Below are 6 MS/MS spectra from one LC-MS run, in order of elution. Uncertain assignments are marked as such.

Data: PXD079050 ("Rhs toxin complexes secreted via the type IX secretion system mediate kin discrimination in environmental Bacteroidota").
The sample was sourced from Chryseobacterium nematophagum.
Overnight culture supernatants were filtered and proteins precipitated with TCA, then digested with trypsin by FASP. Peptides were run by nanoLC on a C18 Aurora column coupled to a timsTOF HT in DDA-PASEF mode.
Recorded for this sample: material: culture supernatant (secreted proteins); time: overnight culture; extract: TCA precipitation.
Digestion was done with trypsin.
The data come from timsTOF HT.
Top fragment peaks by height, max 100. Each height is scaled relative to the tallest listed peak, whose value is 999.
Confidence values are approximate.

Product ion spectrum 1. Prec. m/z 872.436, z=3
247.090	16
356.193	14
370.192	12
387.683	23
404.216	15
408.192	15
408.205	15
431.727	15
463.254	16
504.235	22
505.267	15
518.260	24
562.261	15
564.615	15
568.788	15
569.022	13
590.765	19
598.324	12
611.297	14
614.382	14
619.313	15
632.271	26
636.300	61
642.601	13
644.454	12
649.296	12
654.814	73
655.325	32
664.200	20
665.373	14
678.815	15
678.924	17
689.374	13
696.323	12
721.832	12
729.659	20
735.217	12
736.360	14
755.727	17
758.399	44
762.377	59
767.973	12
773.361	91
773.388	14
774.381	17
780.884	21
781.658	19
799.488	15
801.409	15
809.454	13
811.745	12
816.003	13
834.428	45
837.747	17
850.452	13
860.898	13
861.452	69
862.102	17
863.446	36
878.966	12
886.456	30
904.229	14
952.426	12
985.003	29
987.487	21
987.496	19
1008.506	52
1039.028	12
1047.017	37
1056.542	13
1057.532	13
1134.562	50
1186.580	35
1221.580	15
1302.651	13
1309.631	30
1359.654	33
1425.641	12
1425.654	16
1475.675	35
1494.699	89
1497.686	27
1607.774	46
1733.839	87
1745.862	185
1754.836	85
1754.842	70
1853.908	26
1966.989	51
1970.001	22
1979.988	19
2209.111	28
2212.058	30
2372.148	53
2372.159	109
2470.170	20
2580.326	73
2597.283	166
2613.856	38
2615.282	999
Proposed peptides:
#1 DKYNQLVFLADSSFTIHMTQEK | 0.99
Identified fragments:
- int. NQL, 356.193
- y3, 404.216
- y4, 505.267
- y10(2+), 611.297
- b5-NH3, 632.271
- y5, 636.300
- b5, 649.296
- y11(2+), 654.814
- b6, 762.377
- y6, 773.361
- b7, 861.452
- y7, 886.456
- y8, 987.496
- b8, 1008.506
- y18-H2O(2+), 1039.028
- b18-H2O(2+), 1047.017
- y9, 1134.562
- y20(2+), 1186.580
- y10, 1221.580
- y13, 1494.699
- y14, 1607.774
- y15, 1754.842
- y16, 1853.908
- y17, 1966.989
- b17, 1979.988
- y19, 2209.111
- b19, 2212.058
- y20, 2372.159
- prec, 2615.282

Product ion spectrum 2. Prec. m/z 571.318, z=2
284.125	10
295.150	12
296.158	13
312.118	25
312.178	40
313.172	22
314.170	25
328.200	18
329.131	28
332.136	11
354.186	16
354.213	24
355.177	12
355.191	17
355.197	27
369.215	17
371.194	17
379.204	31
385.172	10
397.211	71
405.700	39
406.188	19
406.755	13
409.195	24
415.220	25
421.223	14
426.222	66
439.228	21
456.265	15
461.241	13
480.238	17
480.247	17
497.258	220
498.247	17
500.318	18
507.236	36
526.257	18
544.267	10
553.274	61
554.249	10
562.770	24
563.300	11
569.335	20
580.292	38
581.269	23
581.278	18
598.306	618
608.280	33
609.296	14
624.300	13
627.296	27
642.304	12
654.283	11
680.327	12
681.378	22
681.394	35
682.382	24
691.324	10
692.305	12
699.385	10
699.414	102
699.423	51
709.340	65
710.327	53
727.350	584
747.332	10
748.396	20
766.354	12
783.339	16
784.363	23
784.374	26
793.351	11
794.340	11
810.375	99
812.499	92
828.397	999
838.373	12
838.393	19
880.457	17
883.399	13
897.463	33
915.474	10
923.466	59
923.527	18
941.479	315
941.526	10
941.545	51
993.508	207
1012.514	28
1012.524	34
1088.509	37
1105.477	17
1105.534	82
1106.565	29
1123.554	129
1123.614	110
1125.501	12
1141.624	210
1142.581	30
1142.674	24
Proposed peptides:
#1 EAELQAKQPK | 0.90
Identified fragments:
- b3-H2O, 312.118
- y3-H2O, 354.213
- y3-NH3, 355.197
- y7(2+), 406.755
- y4, 500.318
- b5-NH3, 554.249
- b6-H2O, 624.300
- b6, 642.304
- y6-NH3, 682.382
- y6, 699.414
- y7, 812.499
- b8-H2O, 880.457
- y8-H2O, 923.527
- y8, 941.545
- prec, 1141.624
Apparently also in the isolation window: EALTQTANHR, charge 2, m/z 570.79; its peaks: y2 312.178, b3 314.170, b4 415.220, y3 426.222, y4 497.258, y5 598.306

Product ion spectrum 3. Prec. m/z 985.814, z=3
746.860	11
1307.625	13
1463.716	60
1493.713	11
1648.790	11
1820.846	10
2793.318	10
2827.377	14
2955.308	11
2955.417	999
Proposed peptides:
#1 DADLDM[+15.9949]SIIGAVFGAVGTAGQRC[+57.0215]TTTRR | 0.60
Identified fragments:
- b17, 1648.790
- b19, 1820.846

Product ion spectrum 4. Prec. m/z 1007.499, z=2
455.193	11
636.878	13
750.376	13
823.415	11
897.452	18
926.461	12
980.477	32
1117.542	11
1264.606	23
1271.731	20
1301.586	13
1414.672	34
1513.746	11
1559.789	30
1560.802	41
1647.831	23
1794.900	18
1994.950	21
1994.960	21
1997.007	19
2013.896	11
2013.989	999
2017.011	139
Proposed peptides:
#1 YGFSPVVFHSFQTVGGER | 0.60
Identified fragments:
- b4, 455.193
- b7, 750.376
- b8, 897.452
- y9, 980.477
- y10, 1117.542
- y11, 1264.606
- y14, 1559.789
- y14+i, 1560.802
- prec, 2013.989

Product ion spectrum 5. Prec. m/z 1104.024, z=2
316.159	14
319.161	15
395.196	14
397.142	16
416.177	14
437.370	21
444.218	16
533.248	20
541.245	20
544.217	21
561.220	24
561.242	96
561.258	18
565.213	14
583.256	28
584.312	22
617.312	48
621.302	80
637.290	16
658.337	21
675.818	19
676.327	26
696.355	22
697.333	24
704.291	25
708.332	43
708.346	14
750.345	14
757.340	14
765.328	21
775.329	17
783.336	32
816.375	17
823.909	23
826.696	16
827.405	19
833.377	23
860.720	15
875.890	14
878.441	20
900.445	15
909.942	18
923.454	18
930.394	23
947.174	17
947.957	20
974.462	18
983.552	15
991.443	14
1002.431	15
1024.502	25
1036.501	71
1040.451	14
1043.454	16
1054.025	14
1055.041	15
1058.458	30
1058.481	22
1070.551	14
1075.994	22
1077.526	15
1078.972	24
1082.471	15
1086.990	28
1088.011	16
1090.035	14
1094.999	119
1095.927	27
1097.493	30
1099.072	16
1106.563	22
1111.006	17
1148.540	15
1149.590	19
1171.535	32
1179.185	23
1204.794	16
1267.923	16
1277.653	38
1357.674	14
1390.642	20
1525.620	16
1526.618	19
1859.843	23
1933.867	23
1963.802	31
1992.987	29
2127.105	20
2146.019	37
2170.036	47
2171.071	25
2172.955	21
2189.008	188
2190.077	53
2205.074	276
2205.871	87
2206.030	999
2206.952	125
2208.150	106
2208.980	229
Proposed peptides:
#1 SAQDYFAFQIGTGISPEGYR | 0.90
Identified fragments:
- y3, 395.196
- y5, 621.302
- y6, 708.332
- b7-H2O, 765.328
- b7, 783.336
- y8, 878.441
- b8, 930.394
- y10, 1036.501
- b9-H2O, 1040.451
- b9, 1058.458
- prec-H2O(2+), 1094.999
- y11, 1149.590
- b10, 1171.535
- y12, 1277.653

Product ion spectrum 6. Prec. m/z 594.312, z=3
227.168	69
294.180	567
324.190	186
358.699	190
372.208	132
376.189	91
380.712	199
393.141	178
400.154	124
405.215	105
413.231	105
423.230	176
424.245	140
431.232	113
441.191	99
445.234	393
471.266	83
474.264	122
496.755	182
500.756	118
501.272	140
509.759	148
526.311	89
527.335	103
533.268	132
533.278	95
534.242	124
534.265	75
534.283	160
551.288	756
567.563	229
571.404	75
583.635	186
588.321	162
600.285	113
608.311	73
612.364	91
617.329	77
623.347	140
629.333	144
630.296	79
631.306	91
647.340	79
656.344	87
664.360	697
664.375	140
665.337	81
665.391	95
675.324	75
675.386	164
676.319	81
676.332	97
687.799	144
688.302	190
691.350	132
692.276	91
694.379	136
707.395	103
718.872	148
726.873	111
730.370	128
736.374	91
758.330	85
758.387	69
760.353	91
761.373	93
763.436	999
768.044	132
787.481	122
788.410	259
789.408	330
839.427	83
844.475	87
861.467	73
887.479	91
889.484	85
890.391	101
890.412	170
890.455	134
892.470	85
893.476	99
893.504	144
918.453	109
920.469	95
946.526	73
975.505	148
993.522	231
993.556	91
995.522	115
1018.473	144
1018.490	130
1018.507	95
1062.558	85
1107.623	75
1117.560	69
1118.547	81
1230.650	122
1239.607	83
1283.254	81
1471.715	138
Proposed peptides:
#1 KHFDFLTEVIQEFK | 0.99
Identified fragments:
- y2, 294.180
- int. DFL, 376.189
- y3-H2O, 405.215
- b3, 413.231
- y3, 423.230
- b7(2+), 445.234
- b8-H2O(2+), 500.756
- b8(2+), 509.759
- y4-H2O, 533.268
- y4-NH3, 534.265
- y4, 551.288
- prec-H2O(3+), 588.321
- y5-NH3, 647.340
- y5, 664.360
- b5, 675.324
- y11-NH3(2+), 676.332
- y12(2+), 758.387
- y6, 763.436
- b6, 788.410
- y7, 892.470
- y8-H2O, 975.505
- y8, 993.522
- b8, 1018.507
- b9, 1117.560
- b10, 1230.650